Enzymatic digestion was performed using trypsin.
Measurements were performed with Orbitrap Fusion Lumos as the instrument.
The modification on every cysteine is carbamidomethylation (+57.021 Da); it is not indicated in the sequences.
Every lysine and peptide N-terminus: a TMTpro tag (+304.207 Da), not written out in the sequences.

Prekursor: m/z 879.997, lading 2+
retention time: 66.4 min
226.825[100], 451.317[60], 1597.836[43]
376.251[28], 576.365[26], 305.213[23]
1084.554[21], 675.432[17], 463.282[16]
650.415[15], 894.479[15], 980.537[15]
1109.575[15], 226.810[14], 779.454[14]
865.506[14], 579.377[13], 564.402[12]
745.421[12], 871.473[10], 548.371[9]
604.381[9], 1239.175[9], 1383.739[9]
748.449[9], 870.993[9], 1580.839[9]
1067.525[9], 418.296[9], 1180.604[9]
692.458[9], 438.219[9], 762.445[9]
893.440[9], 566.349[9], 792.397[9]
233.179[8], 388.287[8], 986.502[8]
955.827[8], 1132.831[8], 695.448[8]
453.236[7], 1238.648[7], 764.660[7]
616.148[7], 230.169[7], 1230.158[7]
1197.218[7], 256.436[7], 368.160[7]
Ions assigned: y(1) = 451.317; y(2) = 579.377; y(3) = 650.415; y(4) = 779.454; y(5) = 894.479; y(6) = 1084.554; y(9) = 1383.739; b(1) = 376.251; b(2) = 463.282; b(3) = 576.365; b(4) = 675.432; b(5) = 865.506; b(6) = 980.537; b(7) = 1109.575; b(8) = 1180.604; y(6)-NH3 = 1067.525; a(3) = 548.371; precursor-H2O²⁺ = 870.993; precursor-NH3²⁺ = 871.473; intact tag = 305.213
First choice: ASLVW[Trp->Kynurenin]DEAQK
Reliability: 90%
PTMs: oxidation to kynurenine on W5; Chemical formula: C66[13C]14H129N15[15N]4O24; Residues whose order the peaks leave open: none